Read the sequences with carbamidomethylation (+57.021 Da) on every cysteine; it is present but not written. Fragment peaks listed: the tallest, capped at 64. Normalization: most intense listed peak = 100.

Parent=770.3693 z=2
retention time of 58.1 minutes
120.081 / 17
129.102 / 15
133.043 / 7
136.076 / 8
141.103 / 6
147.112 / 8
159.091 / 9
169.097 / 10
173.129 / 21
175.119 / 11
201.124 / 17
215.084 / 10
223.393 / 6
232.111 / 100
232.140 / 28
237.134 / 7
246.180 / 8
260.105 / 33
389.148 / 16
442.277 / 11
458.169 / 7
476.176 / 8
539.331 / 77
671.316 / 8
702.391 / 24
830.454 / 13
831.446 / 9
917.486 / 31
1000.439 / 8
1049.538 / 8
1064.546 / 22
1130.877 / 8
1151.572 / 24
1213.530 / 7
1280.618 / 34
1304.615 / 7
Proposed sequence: VCESTMLPFVSNR
Estimated probability: 0.90
Also possible: none found
Modifications: only the fixed ones
Mass error: +1.2 ppm
Taxon: Mus musculus
Residues the ladder does not order: V1-C2, T5-N12
Ions assigned:
232.111,a2
1280.618,y11
260.105,b2
1151.572,y10
1064.546,y9
120.081,imm. F
389.148,b3
175.119,y1
476.176,b4
458.169,b4-H2O
133.043,imm. C(cam)

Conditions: The origin of the sample is Mus musculus. Whole mouse brain lysed in SDC, reduced/alkylated, trypsin digested, HLB-SPE cleanup; Easy-nLC 1000 with 7 cm C18-AQ column, 12 or 120 min gradients, Q Exactive positive mode, top-15 DDA HCD. The protein sample was treated with trypsin for digestion. Fragment spectra were generated by HCD and measured on Q Exactive.